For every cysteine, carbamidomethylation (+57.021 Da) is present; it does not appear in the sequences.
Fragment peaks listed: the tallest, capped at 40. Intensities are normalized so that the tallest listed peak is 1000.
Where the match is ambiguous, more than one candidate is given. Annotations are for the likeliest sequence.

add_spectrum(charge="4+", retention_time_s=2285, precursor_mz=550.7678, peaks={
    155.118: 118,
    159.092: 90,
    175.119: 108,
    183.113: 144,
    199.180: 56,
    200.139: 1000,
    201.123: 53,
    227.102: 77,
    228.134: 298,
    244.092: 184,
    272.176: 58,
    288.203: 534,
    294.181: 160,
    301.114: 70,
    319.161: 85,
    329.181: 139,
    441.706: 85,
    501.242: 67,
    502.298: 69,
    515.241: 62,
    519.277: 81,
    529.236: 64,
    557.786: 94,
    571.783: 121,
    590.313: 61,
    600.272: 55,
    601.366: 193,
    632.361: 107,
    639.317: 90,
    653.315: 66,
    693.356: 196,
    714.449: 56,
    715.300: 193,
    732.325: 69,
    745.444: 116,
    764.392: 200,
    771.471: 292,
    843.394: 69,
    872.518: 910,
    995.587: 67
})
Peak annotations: 159.092 (immonium W), 294.181 (y2), 501.242 (a4), 515.241 (b8++), 529.236 (b4), 571.783 (b9++), 600.272 (b5), 653.315 (b10++), 693.356 (y6), 715.300 (b6), 764.392 (y7), 843.394 (b7)
Possible peptides:
- RNEEADKWLYMAGNEVFK (99%)
Chemical formula: C98H146N26O30S | Calculated mass: 2199.0419 Da | Error: +0.1 ppm | Explained intensity: 20% | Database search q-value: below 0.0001 | Source protein: Beta-ketoacyl-[acyl-carrier-protein] synthase III (fabH, B6EIZ8) | Residues: 197-214 | Organism: Aliivibrio salmonicida | Measured neutral mass: 2199.042 Da | Residues the ladder does not order: R1-E4, G13-V16, F17-K18
Likely co-fragmented peptide: NITGIVVDLR, 2+, precursor 550.33. Ions: 175.119 (y1), 228.134 (b2), 288.203 (y2), 329.181 (b3), 502.298 (y4), 601.366 (y5), 714.449 (y6), 771.471 (y7), 872.518 (y8)

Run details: The sample under study is from Aliivibrio salmonicida LFI1238. Experimental condition: strain: LFI1238; medium: minimal medium with 1% beta-chitin as sole carbon source; time: mid-exponential phase. The peptides result from digestion with trypsin. The instrument was Q Exactive, and the fragmentation method was HCD.